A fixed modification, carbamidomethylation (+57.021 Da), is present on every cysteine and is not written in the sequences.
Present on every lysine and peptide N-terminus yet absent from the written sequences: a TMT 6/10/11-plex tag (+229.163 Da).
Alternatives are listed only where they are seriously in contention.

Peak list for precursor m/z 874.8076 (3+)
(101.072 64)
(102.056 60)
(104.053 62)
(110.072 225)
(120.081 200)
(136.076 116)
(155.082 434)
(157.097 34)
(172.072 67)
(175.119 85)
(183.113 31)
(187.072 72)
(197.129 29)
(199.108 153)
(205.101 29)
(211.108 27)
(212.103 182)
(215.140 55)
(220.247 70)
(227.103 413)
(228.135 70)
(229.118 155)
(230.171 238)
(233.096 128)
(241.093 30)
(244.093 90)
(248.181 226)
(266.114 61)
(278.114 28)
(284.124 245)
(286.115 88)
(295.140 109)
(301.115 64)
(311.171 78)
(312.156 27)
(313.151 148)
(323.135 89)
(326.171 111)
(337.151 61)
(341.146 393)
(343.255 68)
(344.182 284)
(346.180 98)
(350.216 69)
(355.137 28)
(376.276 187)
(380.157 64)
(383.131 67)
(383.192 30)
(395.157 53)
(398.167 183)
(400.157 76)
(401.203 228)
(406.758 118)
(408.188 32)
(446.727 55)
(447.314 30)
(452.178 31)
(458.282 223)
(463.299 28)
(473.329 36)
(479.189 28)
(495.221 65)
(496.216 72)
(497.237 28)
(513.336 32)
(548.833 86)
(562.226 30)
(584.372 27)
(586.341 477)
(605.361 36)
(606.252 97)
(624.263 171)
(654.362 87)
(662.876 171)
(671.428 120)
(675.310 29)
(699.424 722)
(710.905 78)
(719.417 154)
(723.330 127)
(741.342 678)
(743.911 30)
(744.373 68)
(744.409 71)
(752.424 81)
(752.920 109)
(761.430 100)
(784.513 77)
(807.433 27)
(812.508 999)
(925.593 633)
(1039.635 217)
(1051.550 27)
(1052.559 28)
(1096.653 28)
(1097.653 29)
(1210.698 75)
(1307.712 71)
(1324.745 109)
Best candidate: LDQILLNGNNITMLVPGGEGPEV [99%]
PTMs: only the fixed ones
Bonds covered: 13 of 22
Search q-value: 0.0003
Taxon: Homo sapiens
Observed mass: 2621.401 Da
Stretches of unproven order: I11-V15, P16-E19, P21-V23
Labelled peaks: 101.072 imm. Q, 102.056 imm. E, 104.053 imm. M, 155.082 int. PG, 172.072 int. NG, 187.072 int. GE, 197.129 int. VP, 199.108 int. PE-CO, 205.101 int. TM-CO, 212.103 int. PGG, 215.140 int. IT, 227.103 int. PE, 228.135 int. LN, 229.118 y2-H2O, 230.171 cleaved tag, 233.096 int. TM, 244.093 int. DQ, 266.114 int. EGP-H2O, 284.124 int. EGP, 286.115 int. NGN, 301.115 int. GGEG, 311.171 int. VPGG, 326.171 y3-H2O, 341.146 int. PGGE, 343.255 b1, 344.182 y3, 346.180 int. ITM, 383.192 y4-H2O, 398.167 int. PGGEG, 400.157 int. NGNN, 401.203 y4, 458.282 b2, 495.221 int. PGGEGP, 586.341 b3, 671.428 a4, 699.424 b4, 723.330 y8-H2O, 741.342 y8, 784.513 a5, 812.508 b5, 925.593 b6, 1039.635 b7, 1096.653 b8, 1097.653 b8 M+1, 1210.698 b9, 1307.712 b10-NH3, 1324.745 b10

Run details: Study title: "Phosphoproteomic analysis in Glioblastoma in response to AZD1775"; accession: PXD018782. Source species: Homo sapiens. The protease here was trypsin. Ions fragmented via HCD.